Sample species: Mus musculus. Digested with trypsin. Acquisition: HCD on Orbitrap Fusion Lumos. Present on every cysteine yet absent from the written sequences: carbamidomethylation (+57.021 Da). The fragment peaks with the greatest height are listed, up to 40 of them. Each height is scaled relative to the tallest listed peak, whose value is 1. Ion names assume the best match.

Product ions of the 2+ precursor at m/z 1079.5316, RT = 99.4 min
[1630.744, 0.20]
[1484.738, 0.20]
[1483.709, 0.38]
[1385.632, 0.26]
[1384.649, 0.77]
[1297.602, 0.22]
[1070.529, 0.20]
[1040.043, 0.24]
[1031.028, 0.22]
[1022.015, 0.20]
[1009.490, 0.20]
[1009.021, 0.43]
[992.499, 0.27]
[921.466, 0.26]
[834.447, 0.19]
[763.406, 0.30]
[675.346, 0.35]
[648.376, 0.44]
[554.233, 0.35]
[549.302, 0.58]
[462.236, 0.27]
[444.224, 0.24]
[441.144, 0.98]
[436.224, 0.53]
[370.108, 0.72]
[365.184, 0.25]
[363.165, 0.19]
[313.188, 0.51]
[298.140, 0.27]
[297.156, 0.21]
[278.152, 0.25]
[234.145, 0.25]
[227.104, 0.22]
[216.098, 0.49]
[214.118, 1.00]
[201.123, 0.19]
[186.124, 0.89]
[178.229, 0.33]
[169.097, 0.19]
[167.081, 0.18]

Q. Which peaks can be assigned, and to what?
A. 234.145 -> y2, 365.184 -> y3, 436.224 -> y4, 549.302 -> y5, 648.376 -> y6, 763.406 -> y7, 834.447 -> y8, 921.466 -> y9, 992.499 -> y10, 1297.602 -> y13, 1384.649 -> y14, 1483.709 -> y15, 214.118 -> b2, 313.188 -> b3, 675.346 -> b6, 186.124 -> a2, 1070.529 -> precursor-H2O²⁺, 216.098 -> internal SQ, 363.165 -> internal SQF, 462.236 -> internal VSQF

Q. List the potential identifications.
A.
1) NVVSQFVSSMSASADVLAMSK (99%)

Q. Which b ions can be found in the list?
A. b2, b3 and b6.

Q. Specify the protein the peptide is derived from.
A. Cytochrome b-c1 complex subunit Rieske, mitochondrial (Uqcrfs1, Q9CR68), residues 131 to 151.